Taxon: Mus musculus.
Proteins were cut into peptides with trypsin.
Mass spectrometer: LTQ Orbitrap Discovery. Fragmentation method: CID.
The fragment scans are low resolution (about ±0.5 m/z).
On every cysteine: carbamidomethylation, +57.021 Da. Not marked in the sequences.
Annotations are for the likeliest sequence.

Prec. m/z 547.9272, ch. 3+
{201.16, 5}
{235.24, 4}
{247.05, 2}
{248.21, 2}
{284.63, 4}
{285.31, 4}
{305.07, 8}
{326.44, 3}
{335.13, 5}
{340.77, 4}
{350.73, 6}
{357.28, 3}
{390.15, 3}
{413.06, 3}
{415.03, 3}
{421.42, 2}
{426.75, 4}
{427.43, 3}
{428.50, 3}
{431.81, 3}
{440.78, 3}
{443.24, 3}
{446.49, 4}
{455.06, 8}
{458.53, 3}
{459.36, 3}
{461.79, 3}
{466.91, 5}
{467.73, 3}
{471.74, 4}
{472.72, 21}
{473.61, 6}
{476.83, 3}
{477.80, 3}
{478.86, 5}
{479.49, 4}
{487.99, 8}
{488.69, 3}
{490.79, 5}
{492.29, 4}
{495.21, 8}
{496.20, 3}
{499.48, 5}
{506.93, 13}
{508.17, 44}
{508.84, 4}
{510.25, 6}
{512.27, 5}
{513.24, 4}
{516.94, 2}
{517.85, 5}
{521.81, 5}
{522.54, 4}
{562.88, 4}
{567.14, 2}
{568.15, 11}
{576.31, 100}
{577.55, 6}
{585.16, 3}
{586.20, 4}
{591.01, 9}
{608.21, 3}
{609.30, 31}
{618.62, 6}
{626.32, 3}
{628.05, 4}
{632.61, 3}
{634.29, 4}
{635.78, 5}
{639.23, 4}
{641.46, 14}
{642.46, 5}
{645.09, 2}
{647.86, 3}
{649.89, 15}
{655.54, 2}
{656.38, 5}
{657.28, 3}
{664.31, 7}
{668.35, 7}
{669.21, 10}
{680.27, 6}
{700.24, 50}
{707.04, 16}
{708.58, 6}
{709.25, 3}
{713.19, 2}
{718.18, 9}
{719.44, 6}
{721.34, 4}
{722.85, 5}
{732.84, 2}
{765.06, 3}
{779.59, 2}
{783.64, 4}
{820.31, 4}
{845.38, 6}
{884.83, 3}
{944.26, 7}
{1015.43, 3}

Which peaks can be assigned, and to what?
576.31 [y9^2+], 700.24 [y11^2+], 508.17 [b9-H2O^2+], 609.30 [y4], 472.72 [b8-H2O^2+], 649.89 [y10^2+], 305.07 [y4^2+], 495.21 [y3], 680.27 [y5], 335.13 [y2], 496.20 [y3 isotope]

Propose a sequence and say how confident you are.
{"EITFPKM(ox)VANCCR": 0.99}